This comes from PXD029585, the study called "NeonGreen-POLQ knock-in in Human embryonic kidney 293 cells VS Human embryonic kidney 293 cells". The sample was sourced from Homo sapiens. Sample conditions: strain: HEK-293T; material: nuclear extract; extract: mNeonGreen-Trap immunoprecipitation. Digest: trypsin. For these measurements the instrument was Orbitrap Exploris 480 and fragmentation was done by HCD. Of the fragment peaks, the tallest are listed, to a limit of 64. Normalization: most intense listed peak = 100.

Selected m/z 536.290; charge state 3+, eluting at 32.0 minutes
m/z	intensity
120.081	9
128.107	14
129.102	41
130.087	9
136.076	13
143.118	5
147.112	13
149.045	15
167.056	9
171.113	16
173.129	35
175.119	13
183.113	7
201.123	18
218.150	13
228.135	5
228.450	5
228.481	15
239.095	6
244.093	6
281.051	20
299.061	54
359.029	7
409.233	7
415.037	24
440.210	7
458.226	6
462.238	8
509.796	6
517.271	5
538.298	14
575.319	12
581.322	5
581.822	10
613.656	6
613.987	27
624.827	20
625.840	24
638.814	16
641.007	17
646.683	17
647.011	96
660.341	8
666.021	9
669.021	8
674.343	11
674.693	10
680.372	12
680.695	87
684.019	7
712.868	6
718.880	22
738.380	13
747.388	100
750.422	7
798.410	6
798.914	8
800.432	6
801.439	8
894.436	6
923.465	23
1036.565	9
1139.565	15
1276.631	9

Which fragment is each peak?
147.112 y(1) | 218.150 y(2) | 923.465 y(8) | 462.238 y(8)++ | 1036.565 y(9) | 575.319 y(10)++ | 625.840 y(11)++ | 718.880 y(13)++ | 747.388 y(14)++ | 171.113 b(2) | 228.135 b(3) | 458.226 b(5) | 129.102 y(1)-H2O | 130.087 y(1)-NH3 | 201.123 y(2)-NH3 | 738.380 y(14)-H2O++ | 440.210 b(5)-H2O | 143.118 a(2) | 244.093 internal-GGE

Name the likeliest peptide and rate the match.
1. IGGETLLPRGEEHAK (99%)

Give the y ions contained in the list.
y1, y2, y8, y9, y10, y11, y13 and y14.

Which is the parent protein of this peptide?
Protein MCM10 homolog (MCM10, Q7L590), residues 855 to 869.

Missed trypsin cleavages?
1 skipped, after R9.